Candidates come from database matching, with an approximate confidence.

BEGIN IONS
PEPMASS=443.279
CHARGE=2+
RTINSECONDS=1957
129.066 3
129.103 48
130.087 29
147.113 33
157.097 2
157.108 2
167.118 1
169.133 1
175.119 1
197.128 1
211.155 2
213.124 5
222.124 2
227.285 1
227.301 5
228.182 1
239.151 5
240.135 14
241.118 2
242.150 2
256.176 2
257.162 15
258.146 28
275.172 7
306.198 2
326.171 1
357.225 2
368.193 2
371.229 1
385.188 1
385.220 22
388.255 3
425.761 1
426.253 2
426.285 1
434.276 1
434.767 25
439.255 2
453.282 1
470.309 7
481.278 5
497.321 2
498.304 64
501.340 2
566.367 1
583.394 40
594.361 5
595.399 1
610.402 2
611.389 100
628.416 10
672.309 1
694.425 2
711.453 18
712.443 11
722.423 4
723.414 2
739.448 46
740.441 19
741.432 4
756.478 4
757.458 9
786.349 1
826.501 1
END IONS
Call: RVELLQK
Confidence in the match: secure
Mods: none; Chemical formula: C39H72N12O11; Matched intensity: 81%; Order taken from the database: R1-V2
Annotated peaks: 147.113 -> y1, 275.172 -> y2, 388.255 -> y3, 501.340 -> y4, 256.176 -> b2, 385.220 -> b3, 498.304 -> b4, 611.389 -> b5, 306.198 -> b5^2+, 739.448 -> b6, 129.103 -> y1-H2O, 130.087 -> y1-NH3, 257.162 -> y2-H2O, 258.146 -> y2-NH3, 371.229 -> y3-NH3, 239.151 -> b2-NH3, 368.193 -> b3-NH3, 481.278 -> b4-NH3, 594.361 -> b5-NH3, 722.423 -> b6-NH3, 228.182 -> a2, 357.225 -> a3, 470.309 -> a4, 583.394 -> a5, 711.453 -> a6, 434.276 -> prec-H2O^2+, 434.767 -> prec-NH3^2+, 242.150 -> int. LQ

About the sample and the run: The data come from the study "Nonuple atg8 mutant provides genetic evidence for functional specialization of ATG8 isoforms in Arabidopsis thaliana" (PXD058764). The sample was obtained from Arabidopsis thaliana. Protease for the digest: trypsin. Instrument used: Orbitrap Exploris 480. Fragmentation used: HCD.